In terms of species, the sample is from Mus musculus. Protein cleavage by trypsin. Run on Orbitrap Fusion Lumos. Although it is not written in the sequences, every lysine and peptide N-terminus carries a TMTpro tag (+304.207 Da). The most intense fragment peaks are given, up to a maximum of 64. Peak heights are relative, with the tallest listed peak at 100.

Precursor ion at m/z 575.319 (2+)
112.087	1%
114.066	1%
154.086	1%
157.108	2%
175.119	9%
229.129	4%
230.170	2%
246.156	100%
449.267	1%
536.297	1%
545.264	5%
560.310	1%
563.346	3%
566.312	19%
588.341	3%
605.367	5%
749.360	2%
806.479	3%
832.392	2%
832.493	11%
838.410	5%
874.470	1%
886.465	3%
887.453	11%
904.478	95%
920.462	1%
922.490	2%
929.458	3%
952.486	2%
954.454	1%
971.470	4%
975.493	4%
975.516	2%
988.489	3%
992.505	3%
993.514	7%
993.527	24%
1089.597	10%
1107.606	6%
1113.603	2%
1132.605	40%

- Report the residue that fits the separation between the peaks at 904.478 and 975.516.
  A residue mass of 71.037, that of alanine (A), matches the observed gap of 71.038.

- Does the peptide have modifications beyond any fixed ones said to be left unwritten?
  The answer is no.

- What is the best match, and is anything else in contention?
  GSRPSDAR
Confidence: 90%

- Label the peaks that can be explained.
  y2 246.156
b6 904.478
precursor-H2O 2+ 566.312
b6-NH3 887.453
y1 175.119
b3 605.367
y5 545.264
y2-NH3 229.129
b3-NH3 588.341
b6-H2O 886.465
b7 975.516
y1-H2O 157.108
b2 449.267
Imm-R-NH3 112.087